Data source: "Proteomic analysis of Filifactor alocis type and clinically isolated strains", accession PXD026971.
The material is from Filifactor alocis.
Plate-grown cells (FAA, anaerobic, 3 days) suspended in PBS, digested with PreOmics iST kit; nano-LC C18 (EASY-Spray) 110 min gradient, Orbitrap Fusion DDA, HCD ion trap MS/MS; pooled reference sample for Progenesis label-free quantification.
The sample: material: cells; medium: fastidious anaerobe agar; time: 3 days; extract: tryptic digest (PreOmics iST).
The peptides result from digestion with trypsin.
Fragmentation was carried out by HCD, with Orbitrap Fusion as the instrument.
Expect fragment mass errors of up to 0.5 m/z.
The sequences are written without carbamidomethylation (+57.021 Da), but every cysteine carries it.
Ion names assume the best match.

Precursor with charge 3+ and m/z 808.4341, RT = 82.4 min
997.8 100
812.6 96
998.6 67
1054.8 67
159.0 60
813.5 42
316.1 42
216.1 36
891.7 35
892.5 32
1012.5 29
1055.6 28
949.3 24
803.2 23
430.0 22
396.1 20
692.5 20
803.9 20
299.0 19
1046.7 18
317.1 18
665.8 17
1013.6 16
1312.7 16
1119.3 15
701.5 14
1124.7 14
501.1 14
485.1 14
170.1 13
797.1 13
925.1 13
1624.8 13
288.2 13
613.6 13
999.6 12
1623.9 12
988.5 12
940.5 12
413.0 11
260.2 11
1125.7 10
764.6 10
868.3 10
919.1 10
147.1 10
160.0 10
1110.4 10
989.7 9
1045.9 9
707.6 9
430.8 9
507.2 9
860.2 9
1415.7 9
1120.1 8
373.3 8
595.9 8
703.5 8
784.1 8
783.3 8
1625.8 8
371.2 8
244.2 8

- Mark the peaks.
  147.1 y1 +K
260.2 y2 +L
373.3 y3 +L
501.1 y4 +Q
701.5 y6 +SL
1012.5 y9 +PTI
1312.7 y12 +GDK
707.6 y13++ +T
1623.9 y15 +PL
812.6 y15++
891.7 y17++ +GT
949.3 y18++ +D
997.8 y19++ +P
1054.8 y20++ +N
703.5 y20+++
1119.3 y21++ +E
316.1 b2 +WE
430.0 b3 +N
988.5 y19-H2O++
413.0 b3-NH3
783.3 b7-NH3
159.0 immonium W
1013.6 y9 M+1
1624.8 y15 M+1

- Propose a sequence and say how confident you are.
  WENPDGTPLTGDKPTISLQLLK (confident, 99%)

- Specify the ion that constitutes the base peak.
  That's y19++ at m/z 997.8, in other words the last 19 residues (PDGTPLTGDKPTISLQLLK), charge 2+.

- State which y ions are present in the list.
  y1, y2, y3, y4, y6, y9, y12, y13, y15, y17, y18, y19, y20 and y21.